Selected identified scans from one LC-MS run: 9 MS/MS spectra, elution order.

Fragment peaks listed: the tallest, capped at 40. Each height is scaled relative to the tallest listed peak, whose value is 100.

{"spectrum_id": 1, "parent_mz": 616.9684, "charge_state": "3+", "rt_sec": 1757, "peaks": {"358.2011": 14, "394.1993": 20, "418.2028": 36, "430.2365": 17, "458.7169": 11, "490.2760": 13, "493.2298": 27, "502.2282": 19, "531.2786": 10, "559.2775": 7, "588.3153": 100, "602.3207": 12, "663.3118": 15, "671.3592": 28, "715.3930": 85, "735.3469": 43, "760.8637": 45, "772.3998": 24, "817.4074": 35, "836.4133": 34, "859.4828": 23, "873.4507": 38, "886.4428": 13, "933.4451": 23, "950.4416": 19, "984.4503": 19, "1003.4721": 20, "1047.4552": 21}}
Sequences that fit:
1. HVGHQIDESMPQFPAR [90%]
Calculated mass: 1847.8737 Da | Order not shown by the fragments: H1-Q5, I6-D7, P11-Q12, F13-R16
Fragment matches:
490.28,y4
715.39,y6
358.20,y6^2
933.45,y8
559.28,b5
394.20,b7^2
458.72,b8^2
1003.47,b9
502.23,b9^2
493.23,b9-H2O^2
531.28,a5

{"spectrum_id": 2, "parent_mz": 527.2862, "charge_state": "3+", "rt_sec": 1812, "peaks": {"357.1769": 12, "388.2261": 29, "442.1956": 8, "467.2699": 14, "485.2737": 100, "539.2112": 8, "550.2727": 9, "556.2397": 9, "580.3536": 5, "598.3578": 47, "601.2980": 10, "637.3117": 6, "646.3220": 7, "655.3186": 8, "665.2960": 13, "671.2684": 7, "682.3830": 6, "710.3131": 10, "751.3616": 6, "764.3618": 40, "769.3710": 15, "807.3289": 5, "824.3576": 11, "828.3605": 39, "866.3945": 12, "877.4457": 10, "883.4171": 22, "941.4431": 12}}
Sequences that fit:
1. IVDPETNNVLPPGSK [90%]
Calculated mass: 1578.8253 Da | Order not shown by the fragments: I1-T6, P12-K15
Fragment matches:
388.23,y4
485.27,y5
598.36,y6
655.32,b6
769.37,b7
883.42,b8
467.27,y5-H2O
580.35,y6-H2O
637.31,b6-H2O
751.36,b7-H2O
866.39,b8-NH3
442.20,internal-PETN
556.24,internal-PETNN

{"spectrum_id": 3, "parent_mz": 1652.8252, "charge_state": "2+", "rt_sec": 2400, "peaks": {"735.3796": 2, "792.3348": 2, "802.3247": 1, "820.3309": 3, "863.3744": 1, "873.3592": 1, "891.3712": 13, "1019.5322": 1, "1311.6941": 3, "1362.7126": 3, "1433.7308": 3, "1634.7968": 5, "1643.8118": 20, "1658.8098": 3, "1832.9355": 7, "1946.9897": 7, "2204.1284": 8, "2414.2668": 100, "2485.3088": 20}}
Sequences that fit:
1. SAEYMTHAPLGSLNSVGGVATEINAVNYVSPR [90%]
Calculated mass: 3303.6194 Da | Species: Arabidopsis thaliana | Order not shown by the fragments: S1-T6, P9-L10, G11-L13, S15-V16, G17-V19, T21-I23, N24-V26, N27-R32
Fragment matches:
735.38,y6
1019.53,y9
1362.71,y12
1433.73,y13
1832.94,y18
1946.99,y19
2204.13,y22
2414.27,y24
2485.31,y25
1311.69,y26^2
820.33,b7
891.37,b8
1658.81,b16
802.32,b7-H2O
873.36,b8-H2O
792.33,a7
863.37,a8
1643.81,precursor-H2O^2

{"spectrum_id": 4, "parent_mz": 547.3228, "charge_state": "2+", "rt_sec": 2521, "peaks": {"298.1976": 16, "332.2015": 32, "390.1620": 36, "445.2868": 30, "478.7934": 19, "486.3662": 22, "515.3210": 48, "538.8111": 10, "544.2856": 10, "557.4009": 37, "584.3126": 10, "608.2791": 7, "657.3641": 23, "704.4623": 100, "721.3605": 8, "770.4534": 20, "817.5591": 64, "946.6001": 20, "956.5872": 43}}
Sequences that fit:
1. M(ox)ELFALLIK [99%]
Calculated mass: 1092.6253 Da | Order not shown by the fragments: L7-K9
Fragment matches:
486.37,y4
557.40,y5
704.46,y6
817.56,y7
946.60,y8
390.16,b3
608.28,b5
721.36,b6
657.36,b6-CH4SO
515.32,precursor-CH4SO^2
538.81,precursor-NH3^2

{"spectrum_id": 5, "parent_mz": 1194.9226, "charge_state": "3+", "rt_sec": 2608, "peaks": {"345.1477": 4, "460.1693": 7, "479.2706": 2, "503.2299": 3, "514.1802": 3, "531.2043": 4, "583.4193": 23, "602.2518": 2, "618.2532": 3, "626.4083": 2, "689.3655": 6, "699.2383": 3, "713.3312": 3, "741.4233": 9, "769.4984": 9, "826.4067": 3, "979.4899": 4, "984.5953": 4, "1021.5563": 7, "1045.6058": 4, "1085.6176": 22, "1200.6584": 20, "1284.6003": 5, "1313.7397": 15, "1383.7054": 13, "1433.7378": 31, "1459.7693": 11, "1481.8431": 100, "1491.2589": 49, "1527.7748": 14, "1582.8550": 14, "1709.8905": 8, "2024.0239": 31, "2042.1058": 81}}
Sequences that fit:
1. TENDAADTGDYM(ox)IKPQSFTPAIDTSQWPILLK [90%]
Calculated mass: 3581.7236 Da | Order not shown by the fragments: T1-D4, T8-K14, P15-T19, P20-A21, D23-T24, S25-Q26, P28-K32
Fragment matches:
583.42,y5
769.50,y6
984.60,y8
1200.66,y10
1313.74,y11
1481.84,y13
741.42,y13^2
2042.11,y18
1021.56,y18^2
1433.74,y25^2
1491.26,y26^2
460.17,b4
531.20,b5
602.25,b6
514.18,b5-NH3
503.23,internal-TSQW

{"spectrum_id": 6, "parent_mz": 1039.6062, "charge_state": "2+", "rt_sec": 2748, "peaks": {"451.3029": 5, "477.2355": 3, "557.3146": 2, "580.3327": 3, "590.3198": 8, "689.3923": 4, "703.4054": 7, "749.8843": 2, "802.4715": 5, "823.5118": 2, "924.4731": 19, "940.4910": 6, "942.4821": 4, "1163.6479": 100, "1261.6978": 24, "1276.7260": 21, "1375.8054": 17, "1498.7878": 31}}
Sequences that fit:
1. LAIEYIVIPGGEPVELLPR [90%]
Calculated mass: 2077.1823 Da | Order not shown by the fragments: L1-Y5, P9-E12, P13-R19
Fragment matches:
823.51,y7
1163.65,y11
1276.73,y12
1375.81,y13
590.32,b5
703.41,b6
802.47,b7
477.24,internal-AIEY

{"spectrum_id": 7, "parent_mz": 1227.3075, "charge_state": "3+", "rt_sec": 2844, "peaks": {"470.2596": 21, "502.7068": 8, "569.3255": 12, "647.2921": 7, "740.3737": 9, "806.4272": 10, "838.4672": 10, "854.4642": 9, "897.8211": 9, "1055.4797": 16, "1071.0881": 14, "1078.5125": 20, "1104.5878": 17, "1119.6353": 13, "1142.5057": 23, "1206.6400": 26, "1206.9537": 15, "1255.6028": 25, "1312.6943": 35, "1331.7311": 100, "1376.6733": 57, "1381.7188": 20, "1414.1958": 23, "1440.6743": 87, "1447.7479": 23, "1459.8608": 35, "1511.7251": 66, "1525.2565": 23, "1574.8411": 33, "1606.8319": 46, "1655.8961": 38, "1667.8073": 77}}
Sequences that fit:
1. DALAVVGDIIHQVKPDEIVGVAGQLSDAESM(ox)M(ox)VLK [90%]
Calculated mass: 3678.8848 Da | Order not shown by the fragments: D1-V5, G7-I9, I10-H11, Q12-V13, K14-V19, G20-V21, G23-Q24, D27-E29, S30-K35
Fragment matches:
740.37,y6
1055.48,y9
1142.51,y10
1255.60,y11
1440.67,y13
1511.73,y14
1667.81,y16
470.26,b5
569.33,b6
854.46,b9
1104.59,b11
1331.73,b13
1078.51,y10-CH4SO
1376.67,y13-CH4SO

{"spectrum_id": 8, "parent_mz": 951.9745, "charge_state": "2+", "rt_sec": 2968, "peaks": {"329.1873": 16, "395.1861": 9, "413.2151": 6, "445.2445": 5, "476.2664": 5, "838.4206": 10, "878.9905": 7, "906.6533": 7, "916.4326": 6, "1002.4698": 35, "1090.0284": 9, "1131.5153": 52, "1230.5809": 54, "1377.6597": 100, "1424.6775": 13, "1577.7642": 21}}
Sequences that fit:
1. DLPSIFVESFEYFPGR [90%]
Calculated mass: 1901.9200 Da | Order not shown by the fragments: D1-P3, S4-I5, S9-Y12, F13-R16
Fragment matches:
476.27,y4
1002.47,y8
1131.52,y9
1230.58,y10
1377.66,y11
1577.76,y13
445.24,internal-PSIF

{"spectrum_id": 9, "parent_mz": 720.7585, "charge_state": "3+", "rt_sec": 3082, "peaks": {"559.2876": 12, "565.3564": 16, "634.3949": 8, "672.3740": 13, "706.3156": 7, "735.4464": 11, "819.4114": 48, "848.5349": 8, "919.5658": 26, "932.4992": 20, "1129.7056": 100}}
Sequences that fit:
1. M(ox)IPYAAGVIVPLALTFLVQK [90%]
Calculated mass: 2159.2428 Da | Order not shown by the fragments: M1-V8, P11-L12, F16-K20
Fragment matches:
634.39,y5
735.45,y6
848.53,y7
919.57,y8
1129.71,y10
565.36,y10^2
819.41,b8
932.50,b9
559.29,internal-PYAAGV

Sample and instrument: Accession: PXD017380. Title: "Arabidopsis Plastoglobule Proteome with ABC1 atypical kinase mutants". Biological source: Arabidopsis thaliana. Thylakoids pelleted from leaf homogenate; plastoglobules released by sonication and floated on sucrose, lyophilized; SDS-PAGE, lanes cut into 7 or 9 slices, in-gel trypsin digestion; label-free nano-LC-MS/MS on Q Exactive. Conditions of this sample: strain: Col-0; time: 2.5 weeks growth; medium: soil, 16 hour photoperiod. Cleavage enzyme: trypsin. Measurements were performed with Q Exactive as the instrument.